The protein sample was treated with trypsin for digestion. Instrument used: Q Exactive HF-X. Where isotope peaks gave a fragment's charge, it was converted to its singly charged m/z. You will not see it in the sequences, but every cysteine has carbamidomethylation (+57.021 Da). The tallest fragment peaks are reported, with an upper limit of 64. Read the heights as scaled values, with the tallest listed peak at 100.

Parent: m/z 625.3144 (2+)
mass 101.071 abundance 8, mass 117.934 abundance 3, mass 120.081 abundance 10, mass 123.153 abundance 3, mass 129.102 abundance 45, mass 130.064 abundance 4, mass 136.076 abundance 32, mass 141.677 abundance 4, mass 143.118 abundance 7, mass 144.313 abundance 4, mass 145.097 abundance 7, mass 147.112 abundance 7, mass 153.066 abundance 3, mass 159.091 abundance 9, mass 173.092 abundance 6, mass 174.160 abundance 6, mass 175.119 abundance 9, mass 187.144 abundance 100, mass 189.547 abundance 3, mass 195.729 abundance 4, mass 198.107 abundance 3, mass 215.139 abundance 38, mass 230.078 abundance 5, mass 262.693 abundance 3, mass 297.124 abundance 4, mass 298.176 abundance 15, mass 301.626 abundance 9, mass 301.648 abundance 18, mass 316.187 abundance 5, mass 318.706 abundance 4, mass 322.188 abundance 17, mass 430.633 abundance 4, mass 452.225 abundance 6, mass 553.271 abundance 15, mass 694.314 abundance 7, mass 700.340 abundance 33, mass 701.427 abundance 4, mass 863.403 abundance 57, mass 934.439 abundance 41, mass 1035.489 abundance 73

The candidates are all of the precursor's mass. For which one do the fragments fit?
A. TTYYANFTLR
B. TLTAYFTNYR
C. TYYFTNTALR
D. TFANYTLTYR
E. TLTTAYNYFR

Best fit: B

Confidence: high, 99%
Interpreted peaks: 187.144 = a2; 1035.489 = y8; 863.403 = y6; 934.439 = y7; 215.139 = b2; 700.340 = y5; 136.076 = imm Y; 298.176 = b3-H2O; 553.271 = y4; 120.081 = imm F; 175.119 = y1; 145.097 = internal-TA-CO; 173.092 = internal-TA; 452.225 = y3; 316.187 = b3